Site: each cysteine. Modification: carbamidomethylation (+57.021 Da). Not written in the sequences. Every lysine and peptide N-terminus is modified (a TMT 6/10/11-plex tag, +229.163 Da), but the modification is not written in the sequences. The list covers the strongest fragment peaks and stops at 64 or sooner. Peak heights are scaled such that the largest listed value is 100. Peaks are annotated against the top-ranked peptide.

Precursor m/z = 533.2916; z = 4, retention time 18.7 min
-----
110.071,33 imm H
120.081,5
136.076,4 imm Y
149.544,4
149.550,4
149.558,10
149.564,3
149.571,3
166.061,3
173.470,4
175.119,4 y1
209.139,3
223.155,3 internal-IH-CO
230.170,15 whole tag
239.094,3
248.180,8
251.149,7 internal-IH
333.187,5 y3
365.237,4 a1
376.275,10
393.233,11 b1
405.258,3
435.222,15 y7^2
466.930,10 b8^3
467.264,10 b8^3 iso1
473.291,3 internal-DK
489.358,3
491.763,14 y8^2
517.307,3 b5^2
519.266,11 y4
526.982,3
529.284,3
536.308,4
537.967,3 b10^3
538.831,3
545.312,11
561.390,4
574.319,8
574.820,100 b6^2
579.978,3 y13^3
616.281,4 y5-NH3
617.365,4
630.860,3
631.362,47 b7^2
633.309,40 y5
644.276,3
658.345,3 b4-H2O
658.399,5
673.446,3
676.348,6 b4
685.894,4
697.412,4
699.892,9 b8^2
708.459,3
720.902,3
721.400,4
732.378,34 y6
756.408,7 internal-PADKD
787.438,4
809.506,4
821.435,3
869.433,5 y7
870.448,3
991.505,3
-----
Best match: YPADKDIHVNWTGR
Chance of being right: 0.99
Theoretical neutral mass: 2129.1424 Da
Protein: 6-phosphogluconate dehydrogenase, decarboxylating (CTHT_0060270, G0SEZ8)
Species: Chaetomium thermophilum

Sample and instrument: The specimen is from Thermochaetoides thermophila. Experimental condition: strain: CGMCC 3.17990; material: mycelium; medium: CCM medium; time: 3 days growth; temperature: 30, 50 and 55 °C mixed in one TMT set; fraction: 4. Digestion protease: trypsin. Which instrument and fragmentation? Q Exactive Plus and HCD.